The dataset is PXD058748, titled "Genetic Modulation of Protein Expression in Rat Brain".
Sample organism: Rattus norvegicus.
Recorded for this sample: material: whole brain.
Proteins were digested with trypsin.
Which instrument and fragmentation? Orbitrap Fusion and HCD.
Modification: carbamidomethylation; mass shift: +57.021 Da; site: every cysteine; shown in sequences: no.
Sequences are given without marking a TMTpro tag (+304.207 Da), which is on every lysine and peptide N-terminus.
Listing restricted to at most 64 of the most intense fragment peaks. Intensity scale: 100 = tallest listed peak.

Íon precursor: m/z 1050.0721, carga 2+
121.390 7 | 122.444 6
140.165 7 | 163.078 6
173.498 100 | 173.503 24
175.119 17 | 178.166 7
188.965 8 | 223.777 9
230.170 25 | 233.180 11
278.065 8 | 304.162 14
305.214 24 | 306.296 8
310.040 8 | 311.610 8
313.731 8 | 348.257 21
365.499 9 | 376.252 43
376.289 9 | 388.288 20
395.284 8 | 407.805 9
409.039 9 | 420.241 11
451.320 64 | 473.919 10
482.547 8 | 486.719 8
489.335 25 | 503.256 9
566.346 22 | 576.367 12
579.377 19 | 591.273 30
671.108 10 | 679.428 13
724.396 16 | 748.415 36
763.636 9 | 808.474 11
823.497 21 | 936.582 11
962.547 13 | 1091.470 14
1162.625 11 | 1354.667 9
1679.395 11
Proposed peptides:
1) AISGDLTAEEELDK	99%
Formula: C78[13C]14H153N17[15N]4O33
Monoisotopic mass: 2098.1291 Da
Error: +0.3 ppm
Backbone bonds with an ion: 10 of 13
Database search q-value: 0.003
Protein match: Voltage-dependent L-type calcium channel subunit alpha-1C (Cacna1c, P22002)
Species: Rattus norvegicus
Measured neutral mass: 2098.130 Da
Stretches of unproven order: G4-D5, L6-T7, A8-E9
Annotated peaks: 451.32 (y_1), 376.25 (b_1), 748.42 (b_5), 489.34 (b_2), 305.21 (whole tag), 566.35 (y_2), 348.26 (a_1), 962.55 (b_7), 679.43 (y_3), 576.37 (b_3), 1162.63 (b_9), 808.47 (y_4)